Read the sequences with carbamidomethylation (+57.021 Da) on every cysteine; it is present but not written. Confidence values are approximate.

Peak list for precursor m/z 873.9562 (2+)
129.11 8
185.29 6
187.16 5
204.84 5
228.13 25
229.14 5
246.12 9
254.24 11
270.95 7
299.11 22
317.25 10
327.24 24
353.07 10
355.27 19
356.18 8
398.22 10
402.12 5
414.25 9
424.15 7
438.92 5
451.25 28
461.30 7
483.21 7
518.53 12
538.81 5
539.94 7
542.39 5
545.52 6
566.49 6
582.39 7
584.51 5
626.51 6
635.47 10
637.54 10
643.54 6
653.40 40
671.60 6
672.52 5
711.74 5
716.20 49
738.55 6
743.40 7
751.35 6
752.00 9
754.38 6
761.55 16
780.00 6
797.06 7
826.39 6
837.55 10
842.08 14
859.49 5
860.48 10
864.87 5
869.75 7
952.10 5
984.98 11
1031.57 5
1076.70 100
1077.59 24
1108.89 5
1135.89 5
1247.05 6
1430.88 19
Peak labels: 451.25 [y3] | 566.49 [y4] | 637.54 [y5] | 837.55 [y7] | 1076.70 [y10] | 538.81 [y10^2+] | 1430.88 [y14] | 716.20 [y14^2+] | 246.12 [b3] | 317.25 [b4] | 414.25 [b5] | 228.13 [b3-H2O] | 299.11 [b4-H2O] | 483.21 [b6-H2O] | 653.40 [b8-H2O] | 643.54 [a8] | 1077.59 [y10 M+1]
Peptide call: SGTAPSGLPAATVADLYR
Probability correct: 99%
PTMs: none; Elemental formula: C76H123N21O26; Protein: Conserved protein (Orf7) involved in tetrahydromethanopterin-dependent formaldehyde oxidation (TK0001_4141, A0A2N9ATX1); Protein positions: 2-19; Species: Methylorubrum extorquens; Observed mass: 1745.898 Da

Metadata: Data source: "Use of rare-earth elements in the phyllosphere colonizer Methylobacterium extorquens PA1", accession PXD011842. Sample species: Methylorubrum extorquens PA1. Conditions of this sample: strain: PA1; material: bacterial cells. The proteins had been digested by trypsin. Recorded with HCD fragmentation (instrument: Orbitrap Fusion). Fragment masses are of low resolution, good to about 0.5 m/z.